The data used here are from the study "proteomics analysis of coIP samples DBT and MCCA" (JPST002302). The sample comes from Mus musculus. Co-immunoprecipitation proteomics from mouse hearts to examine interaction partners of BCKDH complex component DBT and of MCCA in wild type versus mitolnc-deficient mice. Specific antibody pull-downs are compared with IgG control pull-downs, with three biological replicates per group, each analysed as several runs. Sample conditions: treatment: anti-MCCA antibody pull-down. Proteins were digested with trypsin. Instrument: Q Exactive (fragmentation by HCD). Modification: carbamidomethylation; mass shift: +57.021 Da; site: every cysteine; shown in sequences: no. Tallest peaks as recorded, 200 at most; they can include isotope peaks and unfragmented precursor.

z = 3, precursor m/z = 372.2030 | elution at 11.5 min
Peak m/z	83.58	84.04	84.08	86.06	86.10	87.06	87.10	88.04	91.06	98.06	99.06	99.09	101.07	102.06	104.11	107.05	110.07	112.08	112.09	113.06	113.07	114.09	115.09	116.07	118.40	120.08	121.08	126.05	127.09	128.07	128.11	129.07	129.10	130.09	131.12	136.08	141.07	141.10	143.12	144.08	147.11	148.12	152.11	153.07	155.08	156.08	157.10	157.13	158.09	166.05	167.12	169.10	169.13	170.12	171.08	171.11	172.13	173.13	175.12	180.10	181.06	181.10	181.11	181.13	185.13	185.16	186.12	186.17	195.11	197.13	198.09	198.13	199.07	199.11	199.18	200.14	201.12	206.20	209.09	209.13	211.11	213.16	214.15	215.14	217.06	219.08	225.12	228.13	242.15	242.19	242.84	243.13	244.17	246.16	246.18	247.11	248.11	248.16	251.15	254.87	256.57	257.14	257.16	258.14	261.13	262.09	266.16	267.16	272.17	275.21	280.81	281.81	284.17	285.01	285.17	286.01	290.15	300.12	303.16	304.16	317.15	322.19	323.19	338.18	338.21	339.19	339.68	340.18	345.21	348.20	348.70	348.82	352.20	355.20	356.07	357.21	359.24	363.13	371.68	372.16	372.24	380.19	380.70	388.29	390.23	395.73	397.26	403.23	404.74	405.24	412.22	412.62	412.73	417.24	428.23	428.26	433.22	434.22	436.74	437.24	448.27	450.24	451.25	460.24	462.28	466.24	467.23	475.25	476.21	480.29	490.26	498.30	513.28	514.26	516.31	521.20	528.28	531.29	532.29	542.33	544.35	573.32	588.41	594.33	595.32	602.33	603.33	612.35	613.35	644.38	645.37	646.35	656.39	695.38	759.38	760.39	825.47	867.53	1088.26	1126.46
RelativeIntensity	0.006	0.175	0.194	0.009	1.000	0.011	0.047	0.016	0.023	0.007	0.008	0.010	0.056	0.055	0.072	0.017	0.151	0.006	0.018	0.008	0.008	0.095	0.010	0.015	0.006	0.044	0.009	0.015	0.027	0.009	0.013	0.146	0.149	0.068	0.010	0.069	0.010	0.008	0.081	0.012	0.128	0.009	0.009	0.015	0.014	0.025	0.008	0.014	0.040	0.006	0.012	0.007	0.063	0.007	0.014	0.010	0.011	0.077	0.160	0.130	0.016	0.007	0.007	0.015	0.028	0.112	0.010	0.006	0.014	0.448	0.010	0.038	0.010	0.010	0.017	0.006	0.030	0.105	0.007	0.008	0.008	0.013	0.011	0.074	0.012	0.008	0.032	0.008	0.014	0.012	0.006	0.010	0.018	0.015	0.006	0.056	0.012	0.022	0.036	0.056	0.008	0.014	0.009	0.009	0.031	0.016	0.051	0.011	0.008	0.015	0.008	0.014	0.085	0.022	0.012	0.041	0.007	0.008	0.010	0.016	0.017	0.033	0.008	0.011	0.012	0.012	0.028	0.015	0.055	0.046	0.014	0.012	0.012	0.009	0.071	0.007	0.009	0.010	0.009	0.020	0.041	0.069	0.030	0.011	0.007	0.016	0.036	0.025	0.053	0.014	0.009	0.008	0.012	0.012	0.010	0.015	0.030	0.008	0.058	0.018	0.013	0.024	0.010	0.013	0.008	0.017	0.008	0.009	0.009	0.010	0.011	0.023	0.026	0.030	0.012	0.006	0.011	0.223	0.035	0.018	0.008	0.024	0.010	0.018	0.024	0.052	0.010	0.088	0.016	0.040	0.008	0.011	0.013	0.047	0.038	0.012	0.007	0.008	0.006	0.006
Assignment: EILM[Oxidation]NTLHK
Assignment confidence: confident, 99%
Mods: oxidation on M4 | Chemical formula: C48H83N13O15S | Calculated mass: 1113.5852 Da | Precursor mass error: +1.7 ppm | Cleavages seen: 7 of 8 | From protein: von Willebrand factor A domain-containing protein 8 (Vwa8, Q8CC88) | Order taken from the database: E1-I2
Fragment matches: y1 147.11, y2 284.17, y3 397.26, y4 498.30, y5 612.35, y6 759.38, y6++ 380.19, y7++ 436.74, b2 243.13, y1-H2O 129.10, y1-NH3 130.09, y2-H2O 266.16, y4-H2O 480.29, y5-H2O 594.33, y5-NH3 595.32, y6-CH4SO 695.38, y6-CH4SO++ 348.20, y7-CH4SO++ 404.74, b2-H2O 225.12, b3-H2O 338.21, a1 102.06, a2 215.14, internal TLH 352.20, internal M[Oxidation]NT 363.13, internal NTLH 466.24, internal LM[Oxidation]NT 476.21, imm. E-H2O 84.04, imm. K-NH3 84.08, imm. L/I 86.10, imm. N 87.06, imm. H 110.07, imm. L/I isotope 87.10, y1 isotope 148.12, y2-H2O isotope 267.16, y2 isotope 285.17, y6-CH4SO++ isotope 348.70, y6++ isotope 380.70, y7-CH4SO++ isotope 405.24, y7++ isotope 437.24, y5 isotope 613.35, y6 isotope 760.39